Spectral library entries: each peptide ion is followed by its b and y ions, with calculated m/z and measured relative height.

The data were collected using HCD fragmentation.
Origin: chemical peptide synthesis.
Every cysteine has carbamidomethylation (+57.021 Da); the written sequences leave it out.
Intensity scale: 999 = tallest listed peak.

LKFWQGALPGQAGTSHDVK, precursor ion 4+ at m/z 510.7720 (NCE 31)
147.113 137 y1
242.186 49 b2
246.181 377 y2
249.637 5 y4²⁺
288.171 5 b4²⁺
293.153 4 y5²⁺
343.677 13 y6²⁺
352.200 25 b5²⁺
361.208 47 y3
366.184 302 y11³⁺
380.711 28 b6²⁺
389.255 20 b3
403.879 12 y12³⁺
407.706 54 y8²⁺
416.229 40 b7²⁺
471.736 39 y9²⁺
472.771 12 b8²⁺
498.267 47 y4
500.246 118 y10²⁺
548.773 999 y11²⁺
575.334 31 b4
585.299 83 y5
605.315 90 y12²⁺
640.833 5 y13²⁺
669.344 20 y14²⁺
686.347 69 y6
743.368 245 y7
760.414 49 b6
814.405 301 y8
831.451 297 b7
942.464 23 y9
944.535 69 b8
999.485 134 y10
1096.538 45 y11

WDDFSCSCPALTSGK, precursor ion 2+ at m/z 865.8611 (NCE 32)
147.113 246 y1
204.134 170 y2
291.166 357 y3
302.114 161 b2
392.214 598 y4
417.140 399 b3
417.213 35 y8²⁺
505.298 264 y5
564.209 28 b4
576.335 69 y6
584.260 16 y11²⁺
651.241 42 b5
673.388 999 y7
811.272 21 b6
833.419 330 y8
920.451 453 y9
1080.481 336 y10
1167.513 551 y11
1314.582 142 y12
1429.609 152 y13
1544.636 122 y14

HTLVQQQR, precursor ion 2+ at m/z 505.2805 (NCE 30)
175.119 238 y1
239.114 710 b2
431.236 102 y3
451.266 90 b4
559.295 394 y4
658.363 344 y5
771.447 999 y6
872.495 709 y7

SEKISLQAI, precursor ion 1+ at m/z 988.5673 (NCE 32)
132.102 27 y1
217.082 73 b2
331.198 91 y3
345.177 404 b3
458.261 999 b4
545.293 684 b5
644.398 46 y6
658.377 480 b6
772.493 150 y7
786.436 397 b7
857.473 315 b8